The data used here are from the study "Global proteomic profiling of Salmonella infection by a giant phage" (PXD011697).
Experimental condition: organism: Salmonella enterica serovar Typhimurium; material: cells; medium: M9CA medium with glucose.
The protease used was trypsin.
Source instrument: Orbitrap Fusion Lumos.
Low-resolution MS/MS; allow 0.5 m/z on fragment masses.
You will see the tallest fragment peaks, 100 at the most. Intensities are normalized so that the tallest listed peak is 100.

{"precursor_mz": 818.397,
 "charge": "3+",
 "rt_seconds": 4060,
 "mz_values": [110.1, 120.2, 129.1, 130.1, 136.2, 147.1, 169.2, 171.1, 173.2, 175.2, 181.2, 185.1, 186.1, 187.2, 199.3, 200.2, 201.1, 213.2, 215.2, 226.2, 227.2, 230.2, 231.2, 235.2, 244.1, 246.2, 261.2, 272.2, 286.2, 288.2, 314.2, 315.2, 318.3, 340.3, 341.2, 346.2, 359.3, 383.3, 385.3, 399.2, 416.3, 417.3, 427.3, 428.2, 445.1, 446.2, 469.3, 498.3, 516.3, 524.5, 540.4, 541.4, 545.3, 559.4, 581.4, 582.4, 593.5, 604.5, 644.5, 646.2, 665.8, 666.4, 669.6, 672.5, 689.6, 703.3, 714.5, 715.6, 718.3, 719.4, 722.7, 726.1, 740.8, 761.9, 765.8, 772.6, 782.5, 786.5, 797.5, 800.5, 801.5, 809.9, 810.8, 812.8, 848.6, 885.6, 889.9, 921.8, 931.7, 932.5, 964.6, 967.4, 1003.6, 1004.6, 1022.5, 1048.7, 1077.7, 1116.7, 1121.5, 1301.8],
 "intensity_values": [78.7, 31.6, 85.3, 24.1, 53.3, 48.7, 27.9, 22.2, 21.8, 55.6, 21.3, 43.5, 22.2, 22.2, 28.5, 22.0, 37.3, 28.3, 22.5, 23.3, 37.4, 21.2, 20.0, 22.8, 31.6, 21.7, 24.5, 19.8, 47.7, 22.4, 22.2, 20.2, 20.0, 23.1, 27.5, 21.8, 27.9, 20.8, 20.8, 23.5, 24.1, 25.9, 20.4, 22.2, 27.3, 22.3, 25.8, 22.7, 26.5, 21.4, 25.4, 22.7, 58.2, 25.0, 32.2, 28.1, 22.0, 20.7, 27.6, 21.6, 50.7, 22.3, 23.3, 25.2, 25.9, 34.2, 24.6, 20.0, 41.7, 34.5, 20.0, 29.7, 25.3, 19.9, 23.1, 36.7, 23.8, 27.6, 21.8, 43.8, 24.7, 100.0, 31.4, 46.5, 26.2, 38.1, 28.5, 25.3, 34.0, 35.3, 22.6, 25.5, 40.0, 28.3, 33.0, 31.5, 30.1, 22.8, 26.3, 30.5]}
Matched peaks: y1 175.2, y2 246.2, y4 416.3, y5 545.3, y6 644.5, y7 772.6, y8 885.6, y10^2 593.5, y17^2 931.7, b2 244.1, b4^2 261.2, b9^2 498.3, b13^2 703.3, b3-NH3 341.2, y9 or y19^2 1048.7, prec-H2O^3 812.8, imm. H 110.1, imm. F 120.2, imm. Y 136.2
Top candidate: KDNYAAANFSEGHYLQVEVAAR
Certainty: almost certain
Modifications: none; Share of listed intensity explained: 23%; Cleavages seen: 13 of 21